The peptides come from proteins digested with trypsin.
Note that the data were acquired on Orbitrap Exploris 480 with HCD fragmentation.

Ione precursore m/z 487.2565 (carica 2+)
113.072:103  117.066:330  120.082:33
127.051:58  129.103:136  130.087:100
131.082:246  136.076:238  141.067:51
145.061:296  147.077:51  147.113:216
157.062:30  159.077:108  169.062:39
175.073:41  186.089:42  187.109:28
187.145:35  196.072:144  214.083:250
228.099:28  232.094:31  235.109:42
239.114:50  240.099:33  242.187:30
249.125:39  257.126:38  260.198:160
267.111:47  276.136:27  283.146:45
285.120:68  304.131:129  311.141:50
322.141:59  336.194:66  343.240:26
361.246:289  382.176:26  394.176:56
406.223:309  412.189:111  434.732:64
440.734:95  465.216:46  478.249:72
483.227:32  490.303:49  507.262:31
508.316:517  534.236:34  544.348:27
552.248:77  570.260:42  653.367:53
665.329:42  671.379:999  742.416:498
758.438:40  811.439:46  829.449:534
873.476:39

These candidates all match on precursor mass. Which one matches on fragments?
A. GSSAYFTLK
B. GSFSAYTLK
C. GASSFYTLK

Candidate A, GSSAYFTLK. Matched b and y ions: 10 for A, 5 for B and 5 for C.

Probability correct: 99%
Fragment matches: 147.113 (y1 +K), 260.198 (y2 +L), 361.246 (y3 +T), 508.316 (y4 +F), 671.379 (y5 +Y), 336.194 (y5^2), 742.416 (y6 +A), 829.449 (y7 +S), 145.061 (b2 +GS), 232.094 (b3 +S), 129.103 (y1-H2O), 130.087 (y1-NH3), 242.187 (y2-H2O), 343.240 (y3-H2O), 490.303 (y4-H2O), 653.367 (y5-H2O), 811.439 (y7-H2O), 406.223 (y7-H2O^2), 127.051 (b2-H2O), 214.083 (b3-H2O), 285.120 (b4-H2O), 117.066 (a2), 478.249 (precursor-H2O^2), 131.082 (internal SA-CO), 141.067 (internal SA-H2O), 147.077 (internal SS-CO), 157.062 (internal SS-H2O), 159.077 (internal SA), 175.073 (internal SS), 235.109 (internal AY), 249.125 (internal FT), 283.146 (internal YF-CO), 304.131 (internal SAY-H2O), 311.141 (internal YF), 322.141 (internal SAY), 382.176 (internal AYF), 394.176 (internal YFT-H2O), 412.189 (internal YFT), 483.227 (internal AYFT), 120.082 (imm F), 136.076 (imm Y)